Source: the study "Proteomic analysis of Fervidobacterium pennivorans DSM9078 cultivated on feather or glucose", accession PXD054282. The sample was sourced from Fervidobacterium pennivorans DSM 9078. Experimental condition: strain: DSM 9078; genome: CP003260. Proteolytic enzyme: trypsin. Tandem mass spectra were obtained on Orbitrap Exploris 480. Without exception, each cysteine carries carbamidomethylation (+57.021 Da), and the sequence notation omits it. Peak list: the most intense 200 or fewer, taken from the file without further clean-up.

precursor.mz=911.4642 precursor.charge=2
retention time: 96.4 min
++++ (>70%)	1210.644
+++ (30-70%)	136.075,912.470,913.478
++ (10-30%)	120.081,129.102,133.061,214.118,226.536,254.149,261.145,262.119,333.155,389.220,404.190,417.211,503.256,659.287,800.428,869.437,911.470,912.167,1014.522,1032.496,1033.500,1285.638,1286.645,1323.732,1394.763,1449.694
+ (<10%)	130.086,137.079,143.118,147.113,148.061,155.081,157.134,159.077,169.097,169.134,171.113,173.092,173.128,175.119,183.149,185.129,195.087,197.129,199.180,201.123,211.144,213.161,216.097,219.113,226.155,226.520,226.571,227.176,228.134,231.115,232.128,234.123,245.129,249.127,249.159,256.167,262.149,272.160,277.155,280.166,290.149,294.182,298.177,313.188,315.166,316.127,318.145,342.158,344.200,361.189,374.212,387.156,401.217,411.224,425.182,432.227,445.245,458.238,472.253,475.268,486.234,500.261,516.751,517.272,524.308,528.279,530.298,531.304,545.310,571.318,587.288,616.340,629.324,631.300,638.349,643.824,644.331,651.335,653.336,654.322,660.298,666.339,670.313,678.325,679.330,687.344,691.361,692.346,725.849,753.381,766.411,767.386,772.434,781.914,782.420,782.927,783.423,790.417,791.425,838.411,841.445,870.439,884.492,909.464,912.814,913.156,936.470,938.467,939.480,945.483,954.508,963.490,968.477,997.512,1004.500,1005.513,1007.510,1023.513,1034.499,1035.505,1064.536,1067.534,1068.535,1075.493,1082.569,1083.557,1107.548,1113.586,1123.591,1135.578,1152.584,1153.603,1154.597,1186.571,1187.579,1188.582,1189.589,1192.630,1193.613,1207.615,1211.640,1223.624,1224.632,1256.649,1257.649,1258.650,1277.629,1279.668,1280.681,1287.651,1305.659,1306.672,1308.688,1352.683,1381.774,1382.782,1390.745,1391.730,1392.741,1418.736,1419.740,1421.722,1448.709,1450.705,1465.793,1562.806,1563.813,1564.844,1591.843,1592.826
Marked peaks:
- y1 +E, 148.061
- y2 +I, 261.145
- b2 +GH, 195.087
- b3 +F, 342.158
- b6 +PGY, 659.287
- b8 +PI, 869.437
- b9 +Y, 1032.496
- b9++, 516.751
- b11 +PG, 1186.571
- b12 +V, 1285.638
- b13 +Y, 1448.709
- y7-H2O, 772.434
- y11-H2O, 1308.688
- a6, 631.300
- a9, 1004.500
- a12, 1257.649
- precursor++, 911.470
- imm F, 120.081
- imm Y, 136.075
- imm Y iso1, 137.079
- y2 iso1, 262.149
- b8 iso1, 870.439
- b9 iso1, 1033.500
- b9 iso2, 1034.499
- b9 iso3, 1035.505
- b11 iso1, 1187.579
- b11 iso2, 1188.582
- b11 iso3, 1189.589
- a12 iso1, 1258.650
- b12 iso1, 1286.645
- b12 iso2, 1287.651
Match: GHFPGYPIYPGVYIIE
Match probability: 98%
Also possible: none found
Modifications: none; Mass error: +0.0 ppm; Intensity explained: 19%; Backbone bonds with an ion: 10 of 15; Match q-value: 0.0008; From protein: 3-hydroxyacyl-[acyl-carrier-protein] dehydratase (Ferpe_0890, H9UBV9); Neutral mass: 1820.914 Da; Stretches of unproven order: G1-H2, P4-Y6, P7-I8, P10-G11